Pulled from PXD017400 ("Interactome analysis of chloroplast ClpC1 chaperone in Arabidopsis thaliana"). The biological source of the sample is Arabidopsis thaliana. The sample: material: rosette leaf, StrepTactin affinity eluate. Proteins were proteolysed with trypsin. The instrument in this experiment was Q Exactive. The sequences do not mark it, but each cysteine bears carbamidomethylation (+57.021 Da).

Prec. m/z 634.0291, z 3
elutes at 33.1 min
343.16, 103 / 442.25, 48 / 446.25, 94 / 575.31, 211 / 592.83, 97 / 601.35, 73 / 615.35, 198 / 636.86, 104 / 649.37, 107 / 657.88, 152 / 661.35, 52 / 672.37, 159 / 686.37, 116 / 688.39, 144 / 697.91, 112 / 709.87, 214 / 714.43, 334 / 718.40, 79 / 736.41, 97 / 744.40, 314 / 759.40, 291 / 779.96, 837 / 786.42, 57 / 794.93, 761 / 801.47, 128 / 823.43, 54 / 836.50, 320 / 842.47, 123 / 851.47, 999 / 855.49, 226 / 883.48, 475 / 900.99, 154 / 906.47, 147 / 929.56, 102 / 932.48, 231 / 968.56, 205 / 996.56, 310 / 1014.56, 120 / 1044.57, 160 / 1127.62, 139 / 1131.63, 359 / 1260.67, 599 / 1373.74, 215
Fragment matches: 851.47 y15++, 794.93 y14++, 1260.67 y11, 1131.63 y10, 744.40 y13++, 1373.74 y12, 575.31 y5, 900.99 y16++, 688.39 y6, 801.47 y7, 842.47 y15-H2O++, 929.56 y8, 446.25 y4, 786.42 y14-NH3++
Candidates, best first:
- VVITNLESDKLIELDAK - almost certain, 99%
PTMs: none | Formula: C84H146N20O29 | Precursor mass error: +4.7 ppm | Matched intensity: 43% | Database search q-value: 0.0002